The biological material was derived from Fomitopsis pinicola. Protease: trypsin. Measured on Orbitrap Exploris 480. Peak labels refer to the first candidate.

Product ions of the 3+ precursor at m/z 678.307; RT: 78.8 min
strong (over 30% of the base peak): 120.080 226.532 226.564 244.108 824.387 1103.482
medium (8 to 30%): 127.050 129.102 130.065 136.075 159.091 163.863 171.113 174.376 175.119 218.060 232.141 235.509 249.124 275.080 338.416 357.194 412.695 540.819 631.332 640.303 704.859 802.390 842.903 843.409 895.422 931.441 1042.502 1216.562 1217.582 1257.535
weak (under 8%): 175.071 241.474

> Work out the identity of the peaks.
ion	m/z
y1 +R	175.119
y2 +G	232.141
y5 +YHV	631.332
y8 +GGG	802.390
y9 +E	931.441
y11 +GD	1103.482
y12 +L	1216.562
b2 +C[Carbamidomethyl]G	218.060
b3 +G	275.080
int. GWI	357.194
Imm-Y	136.075
Imm-W	159.091

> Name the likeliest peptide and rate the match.
C[Carbamidomethyl]GGWGWILGDEGGGYHVGR
How sure: secure

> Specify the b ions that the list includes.
b2 and b3.